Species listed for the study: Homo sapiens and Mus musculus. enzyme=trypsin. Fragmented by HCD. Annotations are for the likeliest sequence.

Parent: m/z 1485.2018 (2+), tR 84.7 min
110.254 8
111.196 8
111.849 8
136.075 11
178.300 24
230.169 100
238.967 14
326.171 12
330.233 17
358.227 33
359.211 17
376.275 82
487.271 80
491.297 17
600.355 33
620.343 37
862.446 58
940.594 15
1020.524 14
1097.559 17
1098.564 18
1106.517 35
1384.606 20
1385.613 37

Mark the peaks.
{"y1 +K(tmt)": 376.275, "y2 +D": 491.297, "y3 +E": 620.343, "y7": 1097.559, "b1 +(tmt)-Q": 358.227, "b2 +E": 487.271, "b3 +L": 600.355, "b5 +FD": 862.446, "b7 +ED": 1106.517, "b9 +YD": 1384.606, "a1": 330.233, "int(PLD)": 326.171, "imm(Y)": 136.075, "cleaved tag": 230.169, "y7 13C": 1098.564}

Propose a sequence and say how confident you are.
(tmt)-QELFDEDYDYPLDYNTVEDK(tmt)
Est. probability: 99%

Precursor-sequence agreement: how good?
Calc. m/z 1485.2027, error -0.6 ppm.

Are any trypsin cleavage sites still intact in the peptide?
Zero.

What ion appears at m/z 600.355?
m/z 600.355, ion b3, the first 3 residues (QEL), charge 1+.

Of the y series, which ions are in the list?
y1, y2, y3 and y7.